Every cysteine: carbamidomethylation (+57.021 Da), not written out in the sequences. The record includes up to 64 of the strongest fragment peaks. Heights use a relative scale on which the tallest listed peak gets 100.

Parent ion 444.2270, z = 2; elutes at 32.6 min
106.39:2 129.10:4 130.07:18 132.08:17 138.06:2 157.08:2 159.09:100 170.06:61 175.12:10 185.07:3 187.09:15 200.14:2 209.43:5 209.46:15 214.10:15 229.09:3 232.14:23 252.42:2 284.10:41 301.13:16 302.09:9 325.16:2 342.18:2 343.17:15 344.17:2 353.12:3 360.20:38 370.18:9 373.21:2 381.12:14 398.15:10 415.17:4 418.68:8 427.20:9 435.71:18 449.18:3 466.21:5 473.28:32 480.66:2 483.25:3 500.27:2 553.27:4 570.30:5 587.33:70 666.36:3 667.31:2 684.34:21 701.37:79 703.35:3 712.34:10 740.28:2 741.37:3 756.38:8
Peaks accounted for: 159.09 W immonium | 701.37 y6 | 587.33 y5 | 284.10 b2-NH3 | 360.20 y3 | 473.28 y4 | 232.14 y2 | 684.34 y6-NH3 | 435.71 precursor-NH3^2+ | 301.13 b2 | 343.17 y3-NH3 | 398.15 b3-NH3 | 175.12 y1 | 570.30 y5-NH3 | 415.17 b3 | 229.09 internal NN | 342.18 internal NNI
What it could be:
1. WNNIQGR (99%)
Mods: none; Intensity explained: 64%; Cleavages seen: 6 of 6; Measured neutral mass: 886.439 Da; Order not shown by the fragments: none

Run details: Protease for the digest: trypsin. The measurements used Q Exactive HF as the mass spectrometer and HCD for fragmentation.